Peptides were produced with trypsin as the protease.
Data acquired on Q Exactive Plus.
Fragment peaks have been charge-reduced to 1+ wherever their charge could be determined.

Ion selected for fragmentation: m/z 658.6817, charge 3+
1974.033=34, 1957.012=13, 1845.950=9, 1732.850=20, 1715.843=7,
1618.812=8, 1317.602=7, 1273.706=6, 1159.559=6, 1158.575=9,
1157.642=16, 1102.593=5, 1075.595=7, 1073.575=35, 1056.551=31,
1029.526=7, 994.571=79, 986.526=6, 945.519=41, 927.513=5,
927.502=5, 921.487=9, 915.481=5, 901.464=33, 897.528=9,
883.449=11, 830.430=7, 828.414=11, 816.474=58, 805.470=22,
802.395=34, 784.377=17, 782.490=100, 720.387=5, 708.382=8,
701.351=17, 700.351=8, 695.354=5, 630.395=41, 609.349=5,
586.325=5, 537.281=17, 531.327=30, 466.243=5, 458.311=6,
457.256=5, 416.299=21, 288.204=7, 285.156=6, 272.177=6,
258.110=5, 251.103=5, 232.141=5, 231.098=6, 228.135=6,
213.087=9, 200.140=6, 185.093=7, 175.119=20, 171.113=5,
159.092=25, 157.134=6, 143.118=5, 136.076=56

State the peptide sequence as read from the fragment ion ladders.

Converting the precursor at m/z 658.6817 (3+) to neutral mass gives 1973.023 Da.

y-ion ladder, read starting at the C-terminus, from H2O plus a proton (19.018):
y1 175.119: +156.101 = R
y2 288.204: +113.085 = L/I
y3 416.299: +128.095 = K
y4 531.327: +115.028 = D
y5 630.395: +99.068 = V
y6 816.474: +186.079 = W
y7 945.519: +129.045 = E
y8 1073.575: +128.056 = Q
y10 1273.706: +200.131 = a mass that would fit L/I + S, or T + V
y? 1618.812: +345.106 = unidentified residues
y? 1732.850: +114.038 = N
y? 1845.950: +113.100 = L/I
From the final y ion to the whole peptide (MH+): 128.08 = K

b series, read from the N-terminus, beginning at a proton (1.007):
b? 586.325: +585.318 = unidentified residues
b? 701.351: +115.026 = D
b? 802.395: +101.044 = T
b? 901.464: +99.069 = V
b? 1029.526: +128.062 = Q
b? 1158.575: +129.049 = E

b 586.325 plus y 1618.812 differs from the neutral mass plus two protons by 230.10 = a mass that would fit E + T, or M + V

Partial sequence: KLN[230.10]DTVQEWVDKLR. Mass does not tell L from I, so L stands for either.

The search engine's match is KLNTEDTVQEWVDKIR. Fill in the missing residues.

Gap 230.10 -> TE (230.090)
Total: 1973.022 Da calculated, 1973.023 Da from the precursor.

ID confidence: 99%
Ion assignments: 816.474 is y6; 630.395 is y5; 945.519 is y7; 1073.575 is y8; 802.395 is b7; 1974.033 is precursor; 901.464 is b8; 1056.551 is y8-NH3; 531.327 is y4; 159.092 is imm W; 416.299 is y3; 1732.850 is y14; 175.119 is y1; 701.351 is b6; 784.377 is b7-H2O; 883.449 is b8-H2O; 1158.575 is b10; 213.087 is internal-TE-H2O; 1845.950 is y15; 1618.812 is y13; 288.204 is y2; 1029.526 is b9; 1715.843 is y14-NH3; 231.098 is internal-TE; 1273.706 is y10; 200.140 is y3-NH3^2; 228.135 is internal-LN; 927.502 is y7-H2O; 258.110 is internal-QE; 586.325 is b5